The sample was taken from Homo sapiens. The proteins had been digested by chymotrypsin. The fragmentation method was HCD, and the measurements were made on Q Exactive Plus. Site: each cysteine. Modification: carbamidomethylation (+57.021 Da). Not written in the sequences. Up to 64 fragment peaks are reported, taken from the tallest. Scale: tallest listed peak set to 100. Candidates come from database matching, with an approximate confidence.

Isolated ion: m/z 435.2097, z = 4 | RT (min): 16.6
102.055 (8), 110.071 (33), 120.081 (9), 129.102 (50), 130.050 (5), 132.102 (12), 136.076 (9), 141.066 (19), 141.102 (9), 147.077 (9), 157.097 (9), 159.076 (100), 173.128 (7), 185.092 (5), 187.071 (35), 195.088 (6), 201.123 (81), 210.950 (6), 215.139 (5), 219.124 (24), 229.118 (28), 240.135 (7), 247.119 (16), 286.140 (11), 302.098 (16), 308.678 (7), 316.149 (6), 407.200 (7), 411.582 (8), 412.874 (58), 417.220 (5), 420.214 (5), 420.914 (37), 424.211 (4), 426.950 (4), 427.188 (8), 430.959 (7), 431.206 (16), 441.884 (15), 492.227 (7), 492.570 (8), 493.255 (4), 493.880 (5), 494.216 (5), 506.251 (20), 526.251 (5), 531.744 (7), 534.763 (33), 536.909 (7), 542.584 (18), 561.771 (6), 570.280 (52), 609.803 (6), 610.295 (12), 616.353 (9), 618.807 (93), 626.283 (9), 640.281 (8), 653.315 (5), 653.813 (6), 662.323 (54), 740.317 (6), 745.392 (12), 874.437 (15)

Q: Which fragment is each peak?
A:
147.077  y1 +Q
417.220  y4 +RGG
616.353  y6 +AK
308.678  y6^2
745.392  y7 +E
874.437  y8 +E
506.251  y9^2 +H
534.763  y10^2 +G
570.280  y11^2 +A
618.807  y12^2 +P
412.874  y12^3
662.323  y13^2 +S
441.884  y13^3
187.071  b2 +DA
302.098  b3 +D
130.050  y1-17
526.251  y10-17^2
561.771  y11-17^2
609.803  y12-18^2
610.295  y12-17^2
653.315  y13-18^2
653.813  y13-17^2
159.076  a2
157.097  int SP-28
173.128  int LS-28
185.092  int SP
195.088  int GH
201.123  int LS
229.118  int DL
316.149  int DLS
102.055  E immonium
110.071  H immonium

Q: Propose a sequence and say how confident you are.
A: DADLSPAGHEEAKRGGQ (99%)

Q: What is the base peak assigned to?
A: It is a2 at m/z 159.076: the first 2 residues (DA), charge 1+, minus CO.